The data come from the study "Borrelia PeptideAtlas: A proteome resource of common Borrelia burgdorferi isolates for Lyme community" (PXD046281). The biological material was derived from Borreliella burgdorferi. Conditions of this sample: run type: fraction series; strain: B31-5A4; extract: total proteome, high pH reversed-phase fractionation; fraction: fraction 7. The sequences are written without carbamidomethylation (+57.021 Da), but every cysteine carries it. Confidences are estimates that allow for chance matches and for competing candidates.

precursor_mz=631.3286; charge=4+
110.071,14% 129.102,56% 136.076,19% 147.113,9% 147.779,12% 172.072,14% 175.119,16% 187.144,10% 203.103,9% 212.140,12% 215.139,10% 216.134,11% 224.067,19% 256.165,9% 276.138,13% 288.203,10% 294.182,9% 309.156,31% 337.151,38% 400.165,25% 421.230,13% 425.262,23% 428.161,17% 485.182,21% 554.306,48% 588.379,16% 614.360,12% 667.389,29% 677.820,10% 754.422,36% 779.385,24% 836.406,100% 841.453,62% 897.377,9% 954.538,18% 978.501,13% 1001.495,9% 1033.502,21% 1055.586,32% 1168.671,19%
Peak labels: 175.119 y1 +R; 288.203 y2 +I; 425.262 y3 +H; 554.306 y4 +E; 667.389 y5 +L; 754.422 y6 +S; 841.453 y7 +S; 421.230 y7++; 954.538 y8 +L; 1055.586 y9 +T; 1168.671 y10 +I; 276.138 b2 +M[Oxidation]K; 897.377 b7; 677.820 b11++; 212.140 b2-CH4SO; 187.144 IT-CO internal; 215.139 IT internal; 216.134 SK internal; 110.071 immonium H; 136.076 immonium Y
Interpretation: M[Oxidation]KTQNYDESKIITLSSLEHIR (99%)
PTMs: oxidation on M1
Chemical formula: C108H180N30O37S
Bonds covered: 12 of 20